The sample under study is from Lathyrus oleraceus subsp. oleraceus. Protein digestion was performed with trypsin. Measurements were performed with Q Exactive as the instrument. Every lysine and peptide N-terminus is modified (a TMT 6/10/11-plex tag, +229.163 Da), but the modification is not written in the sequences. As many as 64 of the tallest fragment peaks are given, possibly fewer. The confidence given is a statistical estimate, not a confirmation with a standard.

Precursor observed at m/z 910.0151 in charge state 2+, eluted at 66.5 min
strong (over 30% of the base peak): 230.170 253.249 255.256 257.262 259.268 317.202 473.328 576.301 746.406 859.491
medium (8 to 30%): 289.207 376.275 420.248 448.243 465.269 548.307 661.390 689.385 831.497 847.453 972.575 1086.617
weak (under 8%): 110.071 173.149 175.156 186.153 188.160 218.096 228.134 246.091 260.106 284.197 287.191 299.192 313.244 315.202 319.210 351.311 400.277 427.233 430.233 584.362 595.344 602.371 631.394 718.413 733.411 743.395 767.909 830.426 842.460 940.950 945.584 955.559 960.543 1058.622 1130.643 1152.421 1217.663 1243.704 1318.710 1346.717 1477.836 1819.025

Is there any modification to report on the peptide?
No reportable modification.

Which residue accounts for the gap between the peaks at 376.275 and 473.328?
Observed difference: 97.053. Matching residue: proline (P). Residue mass: 97.053.

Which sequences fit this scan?
#1 SMQIGLINMEPK (confidence 0.99)

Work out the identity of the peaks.
int(NM-CO) at 218.096, int(IN) at 228.134, intact tag at 230.170, int(NM) at 246.091, int(MQ) at 260.106, int(IGL) at 284.197, a1 at 289.207, b1 at 317.202, y1 at 376.275, a2 at 420.248, b2-H2O at 430.233, b2 at 448.243, y2 at 473.328, a3 at 548.307, b3 at 576.301, y3-H2O at 584.362, y3 at 602.371, a4 at 661.390, b4 at 689.385, a5 at 718.413, y4 at 733.411, b5 at 746.406, y5-NH3 at 830.426, a6 at 831.497, b6-NH3 at 842.460, y5 at 847.453, b6 at 859.491, y6 at 960.543, b7 at 972.575, a8 at 1058.622, b8 at 1086.617, y8 at 1130.643, b9 at 1217.663, prec at 1819.025

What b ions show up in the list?
b1, b2, b3, b4, b5, b6, b7, b8 and b9.

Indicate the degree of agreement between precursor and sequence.
The calculated m/z comes out at 910.0147, for an error of +0.4 ppm.

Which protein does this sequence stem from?
Cupin type-1 domain-containing protein (KIW84_076090, A0A9D4VX01, Pisum sativum), residues 40 to 51.